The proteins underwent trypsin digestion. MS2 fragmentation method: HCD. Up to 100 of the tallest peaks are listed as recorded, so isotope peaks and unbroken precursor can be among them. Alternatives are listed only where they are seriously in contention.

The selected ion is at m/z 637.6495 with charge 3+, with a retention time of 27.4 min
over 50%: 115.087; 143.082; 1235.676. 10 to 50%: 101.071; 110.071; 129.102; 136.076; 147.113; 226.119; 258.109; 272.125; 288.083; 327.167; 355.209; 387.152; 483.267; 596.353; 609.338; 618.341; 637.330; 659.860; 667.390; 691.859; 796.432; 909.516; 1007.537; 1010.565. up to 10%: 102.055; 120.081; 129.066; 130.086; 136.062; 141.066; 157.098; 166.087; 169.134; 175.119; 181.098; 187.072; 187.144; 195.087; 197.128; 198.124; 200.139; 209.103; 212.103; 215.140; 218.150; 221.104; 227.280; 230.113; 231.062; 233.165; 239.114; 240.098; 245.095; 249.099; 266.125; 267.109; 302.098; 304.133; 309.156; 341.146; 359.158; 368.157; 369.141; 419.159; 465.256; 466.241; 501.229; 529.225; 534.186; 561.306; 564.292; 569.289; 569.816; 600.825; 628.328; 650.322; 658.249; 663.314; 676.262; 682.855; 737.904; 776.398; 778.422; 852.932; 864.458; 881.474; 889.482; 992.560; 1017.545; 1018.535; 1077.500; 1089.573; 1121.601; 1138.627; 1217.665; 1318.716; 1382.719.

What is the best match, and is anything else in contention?
AADDGVM[+15.9949]PQTIEAIQHAK
Certainty: very strong
Could also be: nothing close

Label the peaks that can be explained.
y1: 147.113
y2: 218.150
y3: 355.209
y4: 483.267
y5: 596.353
y6: 667.390
y7: 796.432
y8: 909.516
y9: 1010.565
y10: 1138.627
y10++: 569.816
y11: 1235.676
y11++: 618.341
y12: 1382.719
y12++: 691.859
b2: 143.082
b3: 258.109
b6: 529.225
b7: 676.262
y1-H2O: 129.102
y1-NH3: 130.086
y2-H2O: 200.139
y4-H2O: 465.256
y4-NH3: 466.241
y7-H2O: 778.422
y9-H2O: 992.560
y10-NH3: 1121.601
y10-NH3++: 561.306
y11-H2O: 1217.665
y11-H2O++: 609.338
y12-CH4SO: 1318.716
y12-CH4SO++: 659.860
y12-H2O++: 682.855
b3-H2O: 240.098
b7-H2O: 658.249
a2: 115.087
a3: 230.113
a6: 501.229
internal GV: 157.098
internal AD: 187.072
internal TI-CO: 187.144
internal TI-H2O: 197.128
internal PQ-CO: 198.124
internal HA: 209.103
internal TI: 215.140
internal PQ: 226.119
internal DD: 231.062
internal M[+15.9949]P: 245.095
internal QH: 266.125
internal DGV: 272.125
internal DDG: 288.083
internal ADD: 302.098
internal GVM[+15.9949]: 304.133
internal PQT-H2O: 309.156
internal PQT: 327.167
internal DDGV: 387.152
internal DGVM[+15.9949]: 419.159
imm. Q: 101.071
imm. E: 102.055
imm. H: 110.071

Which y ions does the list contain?
y1, y2, y3, y4, y5, y6, y7, y8, y9, y10, y11 and y12.